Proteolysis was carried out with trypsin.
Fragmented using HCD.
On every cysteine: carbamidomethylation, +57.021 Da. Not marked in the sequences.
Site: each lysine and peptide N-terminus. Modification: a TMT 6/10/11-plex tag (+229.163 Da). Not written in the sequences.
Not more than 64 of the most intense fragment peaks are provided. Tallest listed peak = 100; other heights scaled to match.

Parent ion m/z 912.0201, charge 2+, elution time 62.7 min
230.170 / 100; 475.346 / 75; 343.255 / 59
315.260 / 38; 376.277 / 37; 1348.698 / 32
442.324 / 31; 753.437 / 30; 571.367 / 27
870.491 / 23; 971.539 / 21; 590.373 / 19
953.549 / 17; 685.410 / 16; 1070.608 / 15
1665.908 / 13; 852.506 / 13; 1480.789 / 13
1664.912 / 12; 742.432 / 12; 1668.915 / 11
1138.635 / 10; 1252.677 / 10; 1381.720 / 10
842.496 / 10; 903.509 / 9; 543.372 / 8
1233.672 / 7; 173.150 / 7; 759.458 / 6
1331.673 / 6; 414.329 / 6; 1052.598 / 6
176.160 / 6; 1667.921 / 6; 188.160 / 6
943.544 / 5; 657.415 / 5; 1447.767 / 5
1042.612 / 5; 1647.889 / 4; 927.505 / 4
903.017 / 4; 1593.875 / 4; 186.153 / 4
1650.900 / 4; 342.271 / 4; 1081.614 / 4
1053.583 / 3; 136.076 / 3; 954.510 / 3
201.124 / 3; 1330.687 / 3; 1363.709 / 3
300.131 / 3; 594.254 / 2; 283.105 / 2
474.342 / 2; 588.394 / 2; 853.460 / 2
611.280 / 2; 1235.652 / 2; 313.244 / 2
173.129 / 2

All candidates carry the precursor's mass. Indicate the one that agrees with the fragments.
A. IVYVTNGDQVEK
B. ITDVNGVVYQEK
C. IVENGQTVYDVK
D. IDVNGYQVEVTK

C fits best. Matched ions (b and y): 6 for A, 4 for B, 22 for C and 4 for D.

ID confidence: 99%
Ions assigned:
| m/z | ion |
|---|---|
| 136.076 | Imm-Y |
| 173.129 | int TV-CO |
| 201.124 | int TV |
| 230.170 | intact tag |
| 300.131 | int NGQ |
| 315.260 | a1 |
| 343.255 | b1 |
| 376.277 | y1 |
| 414.329 | a2 |
| 442.324 | b2 |
| 475.346 | y2 |
| 543.372 | a3 |
| 571.367 | b3 |
| 590.373 | y3 |
| 657.415 | a4 |
| 685.410 | b4 |
| 742.432 | b5 |
| 753.437 | y4 |
| 842.496 | a6 |
| 852.506 | y5 |
| 853.460 | b6-NH3 |
| 870.491 | b6 |
| 903.017 | parent-H2O^2 |
| 903.509 | parent-NH3^2 |
| 943.544 | a7 |
| 953.549 | y6 |
| 954.510 | b7-NH3 |
| 971.539 | b7 |
| 1042.612 | a8 |
| 1052.598 | b8-H2O |
| 1053.583 | b8-NH3 |
| 1070.608 | b8 |
| 1081.614 | y7 |
| 1138.635 | y8 |
| 1233.672 | b9 |
| 1235.652 | y9-NH3 |
| 1252.677 | y9 |
| 1330.687 | b10-H2O |
| 1331.673 | b10-NH3 |
| 1348.698 | b10 |
| 1363.709 | y10-H2O |
| 1381.720 | y10 |
| 1447.767 | b11 |
| 1480.789 | y11 |